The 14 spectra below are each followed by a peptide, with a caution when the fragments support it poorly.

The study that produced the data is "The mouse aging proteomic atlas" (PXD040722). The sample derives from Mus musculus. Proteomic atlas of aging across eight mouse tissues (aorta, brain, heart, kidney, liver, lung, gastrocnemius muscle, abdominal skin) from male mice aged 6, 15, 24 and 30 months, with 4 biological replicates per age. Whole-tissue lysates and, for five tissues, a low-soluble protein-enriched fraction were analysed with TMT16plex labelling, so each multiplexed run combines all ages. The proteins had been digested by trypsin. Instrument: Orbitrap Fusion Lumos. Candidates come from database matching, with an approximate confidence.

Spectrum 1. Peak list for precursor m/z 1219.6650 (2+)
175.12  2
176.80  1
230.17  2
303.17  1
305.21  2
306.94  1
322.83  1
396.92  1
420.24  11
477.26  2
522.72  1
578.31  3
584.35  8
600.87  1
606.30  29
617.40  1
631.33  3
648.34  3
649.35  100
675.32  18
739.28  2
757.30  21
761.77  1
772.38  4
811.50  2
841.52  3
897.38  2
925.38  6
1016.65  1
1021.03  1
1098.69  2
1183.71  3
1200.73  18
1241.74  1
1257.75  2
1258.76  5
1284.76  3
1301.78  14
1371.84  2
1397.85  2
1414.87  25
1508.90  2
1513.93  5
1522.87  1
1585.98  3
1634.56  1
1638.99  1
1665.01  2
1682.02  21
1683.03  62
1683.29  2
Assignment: [+304.2071]-DGEC[+45.9877]PAVITPSK[+304.2071]PLAQR as its M+2 isotope
Confidence: 0.90
Precursor neutral mass: 2437.315 Da (M+2 peak)
Identified fragments: y1 175.12, y2 303.17, tag ion 305.21, b1 420.24, b2 477.26, a3 578.31, y5 584.35, y8^2 600.87, b3 606.30, internal PSK[+304.2071] 617.40, y13^2 841.52, y6 1016.65, y8-NH3 1183.71, y8 1200.73, y9-NH3 1284.76, y9 1301.78, y10-NH3 1397.85, y10 1414.87, y11 1513.93, y13-NH3 1665.01, y13 1682.02, y13 13C 1683.03

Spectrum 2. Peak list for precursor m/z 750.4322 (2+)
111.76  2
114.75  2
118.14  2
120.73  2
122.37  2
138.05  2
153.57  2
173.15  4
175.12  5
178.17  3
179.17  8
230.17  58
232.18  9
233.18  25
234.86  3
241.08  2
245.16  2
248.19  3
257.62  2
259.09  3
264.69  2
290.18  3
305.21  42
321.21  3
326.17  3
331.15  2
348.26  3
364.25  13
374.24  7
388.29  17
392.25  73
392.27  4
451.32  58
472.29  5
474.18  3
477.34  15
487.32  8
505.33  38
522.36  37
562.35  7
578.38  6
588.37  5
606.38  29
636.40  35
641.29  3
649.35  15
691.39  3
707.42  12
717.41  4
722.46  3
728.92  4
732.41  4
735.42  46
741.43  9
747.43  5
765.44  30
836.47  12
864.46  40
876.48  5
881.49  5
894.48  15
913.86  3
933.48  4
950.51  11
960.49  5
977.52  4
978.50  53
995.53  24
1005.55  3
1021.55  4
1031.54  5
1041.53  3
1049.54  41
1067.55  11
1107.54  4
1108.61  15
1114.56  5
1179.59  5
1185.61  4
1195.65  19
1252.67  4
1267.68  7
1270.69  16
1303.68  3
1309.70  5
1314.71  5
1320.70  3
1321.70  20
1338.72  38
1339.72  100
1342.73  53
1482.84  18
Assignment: (tmtpro)-SLTEENAK(tmtpro)
Confidence: 0.99
Mods: a TMTpro tag on the N-terminus and a TMTpro tag on K8 | Explained intensity: 55% | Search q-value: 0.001 | Precursor neutral mass: 1498.850 Da | Residues the ladder does not order: none
Identified fragments: internal EE-H2O 241.08, internal EE 259.09, tag ion 305.21, a1 364.25, b1 392.25, y1 451.32, internal TEEN 474.18, a2 477.34, b2-H2O 487.32, b2 505.33, y2 522.36, a3 578.38, b3-H2O 588.37, b3 606.38, y3 636.40, a4 707.42, b4-H2O 717.41, b4 735.42, p-H2O^2 741.43, y4-H2O 747.43, y4 765.44, a5 836.47, b5 864.46, y5-H2O 876.48, y5 894.48, a6 950.51, b6-H2O 960.49, y6-H2O 977.52, b6 978.50, y6 995.53, a7 1021.55, b7 1049.54, y7 1108.61

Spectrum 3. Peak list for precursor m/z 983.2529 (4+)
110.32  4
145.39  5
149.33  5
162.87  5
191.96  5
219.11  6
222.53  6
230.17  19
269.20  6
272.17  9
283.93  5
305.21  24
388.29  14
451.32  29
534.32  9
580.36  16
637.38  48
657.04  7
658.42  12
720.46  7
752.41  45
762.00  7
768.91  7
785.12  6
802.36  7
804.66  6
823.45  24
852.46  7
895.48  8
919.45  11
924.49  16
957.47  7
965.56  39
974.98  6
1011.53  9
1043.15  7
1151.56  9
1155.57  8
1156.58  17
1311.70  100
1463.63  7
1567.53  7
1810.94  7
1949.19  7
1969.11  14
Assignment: [+304.2071]-NK[+304.2071]ESEDPQK[+304.2071]PGSSGLSESC[+45.9877]STAN[+0.9840]GEK[+304.2071]
Confidence: 0.90
Precursor neutral mass: 3928.982 Da
Identified fragments: tag ion 305.21, y1 451.32, b4^2 534.32, y2 580.36, y3 637.38, b9^3 657.04, internal PQK[+304.2071] 658.42, y4 752.41, b8^2 768.91, y5 823.45, y6 924.49, y7 1011.53, b6 1311.70, y11 1463.63, b9 1969.11

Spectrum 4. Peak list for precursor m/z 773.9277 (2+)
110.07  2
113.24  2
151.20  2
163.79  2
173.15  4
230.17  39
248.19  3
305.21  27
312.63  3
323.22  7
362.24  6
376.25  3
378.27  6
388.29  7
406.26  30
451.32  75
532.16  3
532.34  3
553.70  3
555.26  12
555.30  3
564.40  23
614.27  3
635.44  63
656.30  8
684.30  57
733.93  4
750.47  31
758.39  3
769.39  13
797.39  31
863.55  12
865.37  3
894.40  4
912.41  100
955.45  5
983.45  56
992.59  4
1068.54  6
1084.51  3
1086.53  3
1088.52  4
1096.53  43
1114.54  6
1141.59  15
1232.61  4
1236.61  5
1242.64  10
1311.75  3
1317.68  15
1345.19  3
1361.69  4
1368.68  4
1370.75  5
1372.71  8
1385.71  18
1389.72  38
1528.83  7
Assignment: [+304.2071]-TC[+45.9877]EIDALK[+304.2071]
Confidence: 0.90
Precursor neutral mass: 1545.841 Da
Identified fragments: tag ion 305.21, a1 378.27, b1 406.26, y1 451.32, b2 555.26, y2 564.40, y3 635.44, a3 656.30, b3 684.30, y4 750.47, a4 769.39, b4 797.39, y5 863.55, b5-H2O 894.40, b5 912.41, a6 955.45, b6 983.45, y6 992.59, a7 1068.54, b7 1096.53, y7 1141.59

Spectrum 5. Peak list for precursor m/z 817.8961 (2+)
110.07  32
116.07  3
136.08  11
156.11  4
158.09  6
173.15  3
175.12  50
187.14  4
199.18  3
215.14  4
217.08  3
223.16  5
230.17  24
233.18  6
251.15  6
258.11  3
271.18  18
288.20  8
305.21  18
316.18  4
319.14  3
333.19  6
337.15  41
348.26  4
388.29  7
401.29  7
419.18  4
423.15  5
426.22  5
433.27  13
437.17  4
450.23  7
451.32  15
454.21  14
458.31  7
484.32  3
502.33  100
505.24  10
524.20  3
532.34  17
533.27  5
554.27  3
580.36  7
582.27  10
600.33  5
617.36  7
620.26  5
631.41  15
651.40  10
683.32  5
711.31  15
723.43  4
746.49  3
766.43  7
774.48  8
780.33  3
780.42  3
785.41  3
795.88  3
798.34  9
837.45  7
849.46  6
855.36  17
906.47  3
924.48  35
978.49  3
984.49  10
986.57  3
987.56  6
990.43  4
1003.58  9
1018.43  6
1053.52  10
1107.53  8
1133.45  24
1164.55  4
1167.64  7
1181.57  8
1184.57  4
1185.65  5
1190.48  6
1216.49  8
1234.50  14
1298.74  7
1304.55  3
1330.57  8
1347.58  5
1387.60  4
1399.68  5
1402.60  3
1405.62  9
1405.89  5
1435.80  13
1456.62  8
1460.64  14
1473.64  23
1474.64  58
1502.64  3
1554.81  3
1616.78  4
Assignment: [+304.2071]-C[+45.9877]QESGYDTILR
Confidence: 0.90
Precursor neutral mass: 1633.778 Da
Identified fragments: imm(Y) 136.08, y1-NH3 158.09, y1 175.12, internal TI-CO 187.14, internal TI 215.14, internal ES 217.08, internal QE 258.11, y2-NH3 271.18, y2 288.20, tag ion 305.21, y3 401.29, internal SGYD 423.15, a1 426.22, internal ESGY 437.17, b1 454.21, y4-H2O 484.32, y4 502.33, a2 554.27, b2 582.27, y5-NH3 600.33, y5 617.36, a3 683.32, b3 711.31, b4-H2O 780.33, y6 780.42, b4 798.34, y7 837.45, b5 855.36, y8-H2O 906.47, y8 924.48, a6 990.43, b6 1018.43, y9 1053.52, b7 1133.45, y10-NH3 1164.55, y10 1181.57, b8-H2O 1216.49, b8 1234.50, b9 1347.58

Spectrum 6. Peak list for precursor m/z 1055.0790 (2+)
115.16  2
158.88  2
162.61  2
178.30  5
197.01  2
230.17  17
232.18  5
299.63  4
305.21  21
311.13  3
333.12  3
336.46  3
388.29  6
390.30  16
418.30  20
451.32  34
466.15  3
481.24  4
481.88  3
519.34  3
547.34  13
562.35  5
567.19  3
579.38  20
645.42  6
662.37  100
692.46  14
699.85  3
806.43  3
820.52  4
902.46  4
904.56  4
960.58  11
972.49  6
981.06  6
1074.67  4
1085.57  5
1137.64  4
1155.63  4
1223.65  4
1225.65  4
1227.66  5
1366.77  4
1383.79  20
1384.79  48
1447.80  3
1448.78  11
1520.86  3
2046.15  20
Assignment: (tmtpro)-IEDE(-h2o)QALGM(ox)QLQK(tmtpro)
Confidence: 0.85
Mods: a TMTpro tag on the N-terminus, dehydration on E4, oxidation on M9 and a TMTpro tag on K13 | Explained intensity: 61% | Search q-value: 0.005 | Precursor neutral mass: 2108.143 Da | Residues the ladder does not order: E4-A6, G8-M9
Identified fragments: tag ion 305.21, internal E(-h2o)QA 311.13, internal GM(ox)Q 333.12, a1 390.30, b1 418.30, y1 451.32, a2 519.34, b2 547.34, y2-NH3 562.35, y2 579.38, b3 662.37, y3 692.46, y4 820.52, y6-CH4SO 960.58, b6 972.49, b7 1085.57, y7 1137.64, y10-CH4SO 1383.79, y10 1447.80

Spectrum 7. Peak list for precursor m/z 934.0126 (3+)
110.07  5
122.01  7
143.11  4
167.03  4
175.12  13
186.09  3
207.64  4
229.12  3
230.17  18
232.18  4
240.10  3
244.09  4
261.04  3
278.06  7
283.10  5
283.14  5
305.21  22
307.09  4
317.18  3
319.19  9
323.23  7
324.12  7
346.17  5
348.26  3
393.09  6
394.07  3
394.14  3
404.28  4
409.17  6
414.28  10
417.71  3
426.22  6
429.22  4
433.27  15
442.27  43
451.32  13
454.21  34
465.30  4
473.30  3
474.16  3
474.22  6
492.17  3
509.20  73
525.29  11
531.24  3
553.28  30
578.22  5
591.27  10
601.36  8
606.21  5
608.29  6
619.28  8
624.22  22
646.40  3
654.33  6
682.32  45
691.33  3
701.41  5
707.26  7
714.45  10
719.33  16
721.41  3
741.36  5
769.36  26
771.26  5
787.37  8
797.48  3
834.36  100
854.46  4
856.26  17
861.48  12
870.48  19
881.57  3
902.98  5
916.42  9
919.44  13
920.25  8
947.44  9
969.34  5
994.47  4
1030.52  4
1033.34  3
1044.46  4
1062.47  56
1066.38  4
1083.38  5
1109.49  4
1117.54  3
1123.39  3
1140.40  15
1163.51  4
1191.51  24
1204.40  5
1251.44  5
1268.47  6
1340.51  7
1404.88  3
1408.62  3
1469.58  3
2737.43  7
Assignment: [+304.2071]-HC[+45.9877]QDIDEC[+45.9877]QQGNLC[+45.9877]M[+15.9949]N[+0.9840]GQC[+45.9877]R
Confidence: 0.90
Precursor neutral mass: 2799.016 Da
Identified fragments: imm(H) 110.07, y1 175.12, internal QG 186.09, internal DI 229.12, internal QD 244.09, internal C[+45.9877]Q 278.06, tag ion 305.21, y2-NH3 307.09, y2 324.12, internal C[+45.9877]QD 393.09, internal DEC[+45.9877] 394.07, b4-NH3^2 409.17, a1 414.28, b1 442.27, b5^2 474.22, y4-NH3 492.17, y4 509.20, b2 591.27, y5 624.22, a3 691.33, y6-CH4SO 707.26, b3 719.33, y6 771.26, b4 834.36, y7-CH4SO 856.26, a5 919.44, y7 920.25, b5 947.44, y8-CH4SO 969.34, y8 1033.34, b6-H2O 1044.46, b6 1062.47, y9-CH4SO 1083.38, y10-CH4SO 1140.40, a7 1163.51, b7 1191.51, y10 1204.40, y11-CH4SO 1268.47, b8 1340.51

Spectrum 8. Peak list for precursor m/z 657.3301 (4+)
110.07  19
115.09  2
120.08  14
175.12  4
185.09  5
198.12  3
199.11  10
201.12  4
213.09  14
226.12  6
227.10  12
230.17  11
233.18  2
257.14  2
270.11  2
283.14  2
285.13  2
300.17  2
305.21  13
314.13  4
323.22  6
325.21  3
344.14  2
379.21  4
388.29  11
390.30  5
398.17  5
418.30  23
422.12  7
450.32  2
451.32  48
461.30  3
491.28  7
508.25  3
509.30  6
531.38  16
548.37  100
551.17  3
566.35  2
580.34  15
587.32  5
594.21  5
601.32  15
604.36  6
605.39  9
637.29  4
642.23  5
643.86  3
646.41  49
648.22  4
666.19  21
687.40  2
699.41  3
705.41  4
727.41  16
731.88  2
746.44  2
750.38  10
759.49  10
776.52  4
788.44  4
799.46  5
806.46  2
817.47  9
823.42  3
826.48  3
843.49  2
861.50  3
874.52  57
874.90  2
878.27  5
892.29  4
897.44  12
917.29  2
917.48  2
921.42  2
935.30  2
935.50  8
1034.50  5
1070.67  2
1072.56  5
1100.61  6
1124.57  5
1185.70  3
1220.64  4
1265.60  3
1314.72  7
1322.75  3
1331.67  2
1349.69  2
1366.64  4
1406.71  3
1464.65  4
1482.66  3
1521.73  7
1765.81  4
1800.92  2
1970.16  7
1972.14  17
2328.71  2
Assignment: (tmtpro)-LLDLDPEPQGDEDPDTPK(tmtpro) plus an aluminium ion in place of three protons (+23.958 Da), site not determined
Confidence: 0.90
Precursor neutral mass: 2625.291 Da
Identified fragments: internal DP-CO 185.09, internal PQ-CO 198.12, internal TP 199.11, internal DP 213.09, internal PQ 226.12, internal PQG 283.14, tag ion 305.21, internal PDT 314.13, y3^2 325.21, internal DLD 344.14, a1 390.30, internal PQGD 398.17, b1 418.30, y1 451.32, b2 531.38, y2 548.37, internal PQGDED 642.23, b3 646.41, internal PE(al)PQGD 648.22, y4-H2O 746.44, b4 759.49, y5-H2O 843.49, y5 861.50, b5 874.52, b7 1124.57, b9-H2O 1331.67, b9 1349.69, b10 1406.71, b11 1521.73, b13 1765.81

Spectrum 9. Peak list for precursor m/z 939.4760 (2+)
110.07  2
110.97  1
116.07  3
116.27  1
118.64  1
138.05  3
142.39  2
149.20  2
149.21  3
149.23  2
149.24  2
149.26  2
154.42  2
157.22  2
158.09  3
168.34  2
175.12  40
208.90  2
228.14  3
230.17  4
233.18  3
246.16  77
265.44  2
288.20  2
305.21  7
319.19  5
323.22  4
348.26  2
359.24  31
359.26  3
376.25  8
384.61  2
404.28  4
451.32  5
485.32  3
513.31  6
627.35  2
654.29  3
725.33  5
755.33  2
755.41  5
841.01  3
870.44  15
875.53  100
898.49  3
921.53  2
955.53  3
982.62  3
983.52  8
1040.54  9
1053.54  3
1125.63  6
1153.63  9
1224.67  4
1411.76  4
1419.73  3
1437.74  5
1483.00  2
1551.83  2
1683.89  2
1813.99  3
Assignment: [+304.2071]-AHNQDLGLAGSC[+45.9877]LAR as its M+2 isotope
Confidence: 0.90
Precursor neutral mass: 1876.937 Da (M+2 peak)
Identified fragments: imm(H) 110.07, y1-NH3 158.09, y1 175.12, y2-H2O 228.14, y2 246.16, tag ion 305.21, a1 348.26, y3 359.24, b1 376.25, a2 485.32, b2 513.31, b3 627.35, b4 755.41, b5 870.44, a6 955.53, b6 983.52, b7 1040.54, a8 1125.63, b8 1153.63, b9 1224.67

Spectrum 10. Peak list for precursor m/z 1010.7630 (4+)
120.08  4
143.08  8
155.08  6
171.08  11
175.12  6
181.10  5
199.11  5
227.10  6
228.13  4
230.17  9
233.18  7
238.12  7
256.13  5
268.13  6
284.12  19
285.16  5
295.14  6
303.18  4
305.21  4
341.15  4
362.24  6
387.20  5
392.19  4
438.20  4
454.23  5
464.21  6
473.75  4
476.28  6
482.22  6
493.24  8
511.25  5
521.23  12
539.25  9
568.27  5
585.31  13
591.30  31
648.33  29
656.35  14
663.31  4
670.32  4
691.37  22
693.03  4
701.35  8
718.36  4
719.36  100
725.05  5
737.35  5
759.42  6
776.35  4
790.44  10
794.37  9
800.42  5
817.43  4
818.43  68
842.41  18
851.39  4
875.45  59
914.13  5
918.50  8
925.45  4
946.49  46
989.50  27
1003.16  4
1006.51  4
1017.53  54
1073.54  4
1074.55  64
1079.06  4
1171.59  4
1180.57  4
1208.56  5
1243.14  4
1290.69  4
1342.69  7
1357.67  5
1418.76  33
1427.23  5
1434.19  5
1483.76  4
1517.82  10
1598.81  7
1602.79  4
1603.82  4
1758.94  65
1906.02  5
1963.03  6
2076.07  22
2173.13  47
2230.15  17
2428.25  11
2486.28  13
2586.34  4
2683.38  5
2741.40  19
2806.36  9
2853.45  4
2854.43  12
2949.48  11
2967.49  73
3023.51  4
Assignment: no reliable match
Precursor neutral mass: 4039.023 Da

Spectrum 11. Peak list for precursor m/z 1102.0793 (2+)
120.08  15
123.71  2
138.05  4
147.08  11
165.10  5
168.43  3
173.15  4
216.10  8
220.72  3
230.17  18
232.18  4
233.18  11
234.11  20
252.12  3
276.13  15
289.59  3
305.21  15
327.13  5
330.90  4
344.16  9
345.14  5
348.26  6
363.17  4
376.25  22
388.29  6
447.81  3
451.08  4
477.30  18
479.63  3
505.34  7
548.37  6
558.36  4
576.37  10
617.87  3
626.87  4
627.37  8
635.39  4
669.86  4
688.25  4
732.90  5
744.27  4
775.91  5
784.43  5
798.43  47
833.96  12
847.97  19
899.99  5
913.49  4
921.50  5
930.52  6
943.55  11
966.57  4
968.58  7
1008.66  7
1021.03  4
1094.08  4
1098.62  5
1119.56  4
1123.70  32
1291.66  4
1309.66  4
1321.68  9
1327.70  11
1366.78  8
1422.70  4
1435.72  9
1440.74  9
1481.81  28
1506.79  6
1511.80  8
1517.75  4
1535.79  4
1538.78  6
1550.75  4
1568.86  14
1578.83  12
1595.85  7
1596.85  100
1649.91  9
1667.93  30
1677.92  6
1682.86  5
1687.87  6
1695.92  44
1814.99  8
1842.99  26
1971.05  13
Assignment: (tmtpro)-ATVK(tmtpro)DENDNVFQSQ
Confidence: 0.99
Mods: a TMTpro tag on the N-terminus and a TMTpro tag on K4 | Explained intensity: 36% | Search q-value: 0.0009 | Precursor neutral mass: 2202.144 Da | Residues the ladder does not order: E6-N7
Identified fragments: imm(F) 120.08, y1 147.08, y2-H2O 216.10, y2 234.11, tag ion 305.21, y3-H2O 344.16, y3-NH3 345.14, a1 348.26, internal FQS 363.17, b1 376.25, b2 477.30, a3 548.37, b3-H2O 558.36, b3 576.37, b9^2 798.43, b10^2 847.97, b11^2 921.50, b4 1008.66, b5 1123.70, b7 1366.78, b8 1481.81, b9-NH3 1578.83, b9 1595.85

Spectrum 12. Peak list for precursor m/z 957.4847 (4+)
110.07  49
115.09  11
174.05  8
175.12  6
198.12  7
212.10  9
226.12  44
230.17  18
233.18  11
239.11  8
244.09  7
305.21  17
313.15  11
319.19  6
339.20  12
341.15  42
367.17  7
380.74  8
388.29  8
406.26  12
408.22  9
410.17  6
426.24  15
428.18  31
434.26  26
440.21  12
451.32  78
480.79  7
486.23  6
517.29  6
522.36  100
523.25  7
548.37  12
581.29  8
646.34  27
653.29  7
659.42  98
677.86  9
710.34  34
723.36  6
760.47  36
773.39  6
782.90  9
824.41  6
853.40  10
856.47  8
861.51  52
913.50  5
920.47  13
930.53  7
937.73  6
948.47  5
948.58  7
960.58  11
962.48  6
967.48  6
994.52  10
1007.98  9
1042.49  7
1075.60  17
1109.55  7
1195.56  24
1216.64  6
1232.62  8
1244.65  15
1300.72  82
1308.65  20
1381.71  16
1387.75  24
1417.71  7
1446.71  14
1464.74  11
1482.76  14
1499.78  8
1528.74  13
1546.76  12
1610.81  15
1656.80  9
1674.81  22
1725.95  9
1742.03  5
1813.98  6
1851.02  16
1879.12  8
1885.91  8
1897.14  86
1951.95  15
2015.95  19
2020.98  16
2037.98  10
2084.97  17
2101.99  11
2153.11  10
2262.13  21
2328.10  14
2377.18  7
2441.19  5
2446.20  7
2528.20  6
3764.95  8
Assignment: (tmtpro)-EM(ox)EPLGW(diox)IHTQPNESPQLSPQDVTTHAK(tmtpro)
Confidence: 0.90
Mods: a TMTpro tag on the N-terminus, oxidation on M2, dioxidation on W7 and a TMTpro tag on K28 | Explained intensity: 71% | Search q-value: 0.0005 | Precursor neutral mass: 3825.910 Da | Residues the ladder does not order: P4-L5, G6-W7, P12-N13, P16-L18, P20-Q21
Identified fragments: imm(H) 110.07, internal QP-CO 198.12, internal PN 212.10, internal QP 226.12, internal HT 239.11, internal NE 244.09, tag ion 305.21, internal SPQ 313.15, internal PQL 339.20, internal PNE 341.15, internal HTQ 367.17, y4^2 380.74, a1 406.26, internal SPQL 426.24, internal PNES 428.18, b1 434.26, internal PQDV 440.21, y1 451.32, y6^2 480.79, internal PLGW(diox) 486.23, b2-CH4SO 517.29, y2 522.36, b2 581.29, b3-CH4SO 646.34, internal PNESPQ 653.29, y3 659.42, b3 710.34, b9^2 723.36, y4 760.47, b5-CH4SO 856.47, y5 861.51, b6-CH4SO 913.50, b5 920.47, y6 960.58, b14^2 1007.98, b15-H2O^2 1042.49, y7 1075.60, b7 1195.56, b8-CH4SO 1244.65, y9 1300.72, b8 1308.65, b9-CH4SO 1381.71, y10 1387.75, b10-CH4SO 1482.76, b10-H2O 1528.74, b10 1546.76, b11-CH4SO 1610.81, b11-H2O 1656.80, b11 1674.81, y13 1725.95, b13 1885.91, b15-CH4SO 2037.98, b15-NH3 2084.97, b15 2101.99, y17 2153.11

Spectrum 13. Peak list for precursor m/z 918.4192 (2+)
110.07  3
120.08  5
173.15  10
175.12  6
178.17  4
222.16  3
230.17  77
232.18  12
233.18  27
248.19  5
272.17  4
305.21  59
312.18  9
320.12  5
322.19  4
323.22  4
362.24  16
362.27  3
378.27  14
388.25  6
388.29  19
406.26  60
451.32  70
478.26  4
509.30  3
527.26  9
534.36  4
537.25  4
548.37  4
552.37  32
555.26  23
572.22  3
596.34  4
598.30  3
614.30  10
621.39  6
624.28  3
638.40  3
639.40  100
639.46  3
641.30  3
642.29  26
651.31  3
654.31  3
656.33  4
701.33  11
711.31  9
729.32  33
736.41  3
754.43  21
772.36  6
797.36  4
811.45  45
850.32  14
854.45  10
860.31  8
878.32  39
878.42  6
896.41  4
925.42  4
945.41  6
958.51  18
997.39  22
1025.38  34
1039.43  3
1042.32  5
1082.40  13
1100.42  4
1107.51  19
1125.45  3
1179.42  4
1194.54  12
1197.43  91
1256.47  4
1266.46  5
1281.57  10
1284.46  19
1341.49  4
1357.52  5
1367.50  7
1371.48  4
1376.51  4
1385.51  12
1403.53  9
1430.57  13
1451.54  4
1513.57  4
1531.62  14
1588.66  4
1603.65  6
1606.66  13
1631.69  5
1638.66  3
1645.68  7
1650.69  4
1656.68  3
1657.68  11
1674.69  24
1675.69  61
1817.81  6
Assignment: [+304.2071]-TC[+45.9877]SSC[+45.9877]FGDSTK[+304.2071]
Confidence: 0.90
Precursor neutral mass: 1834.824 Da
Identified fragments: imm(F) 120.08, tag ion 305.21, internal FGD 320.12, a1 378.27, b1 406.26, y1 451.32, a2 527.26, y2-H2O 534.36, b2-H2O 537.25, y2 552.37, b2 555.26, a3 614.30, y3-H2O 621.39, b3-H2O 624.28, y3 639.40, b3 642.29, a4 701.33, b4-H2O 711.31, b4 729.32, y4-H2O 736.41, y4 754.43, y5 811.45, a5 850.32, b5-H2O 860.31, b5 878.32, y6 958.51, a6 997.39, b6 1025.38, b7 1082.40, y7 1107.51, b8-H2O 1179.42, y8 1194.54, b8 1197.43, a9 1256.47, b9-H2O 1266.46, y9 1281.57, b9 1284.46, a10 1357.52, b10-H2O 1367.50, b10 1385.51, y10 1430.57

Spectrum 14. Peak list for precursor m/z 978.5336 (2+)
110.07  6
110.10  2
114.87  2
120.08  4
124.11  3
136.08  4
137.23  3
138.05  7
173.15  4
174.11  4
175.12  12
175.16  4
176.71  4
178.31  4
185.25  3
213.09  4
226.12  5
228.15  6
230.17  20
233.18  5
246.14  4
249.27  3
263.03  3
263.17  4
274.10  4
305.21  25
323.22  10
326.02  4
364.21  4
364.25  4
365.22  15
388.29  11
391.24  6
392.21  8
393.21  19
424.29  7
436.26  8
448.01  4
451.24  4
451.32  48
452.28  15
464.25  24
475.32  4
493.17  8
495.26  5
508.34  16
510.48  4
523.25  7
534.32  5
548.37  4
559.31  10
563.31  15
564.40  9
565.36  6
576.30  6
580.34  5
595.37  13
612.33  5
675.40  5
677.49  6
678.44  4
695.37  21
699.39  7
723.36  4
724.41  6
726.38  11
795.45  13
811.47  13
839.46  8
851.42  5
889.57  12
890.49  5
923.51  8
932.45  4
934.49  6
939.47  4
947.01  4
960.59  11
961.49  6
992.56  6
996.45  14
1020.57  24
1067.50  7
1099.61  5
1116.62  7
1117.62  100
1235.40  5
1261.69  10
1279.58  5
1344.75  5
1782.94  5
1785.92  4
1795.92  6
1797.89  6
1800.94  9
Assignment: (tmtpro)-FQN(deam)GEDAPDILK(tmtpro)
Confidence: 0.99
Mods: a TMTpro tag on the N-terminus, deamidation on N3 and a TMTpro tag on K12 | Explained intensity: 25% | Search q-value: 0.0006 | Precursor neutral mass: 1955.053 Da | Residues the ladder does not order: G4-D6, P8-D9
Identified fragments: imm(F) 120.08, tag ion 305.21, a1 424.29, y1 451.32, b1 452.28, b2-NH3 563.31, y2 564.40, b2 580.34, y3 677.49, b3 695.37, y5 889.57, y6 960.59, b6 996.45, b7 1067.50, y9 1261.69, b9 1279.58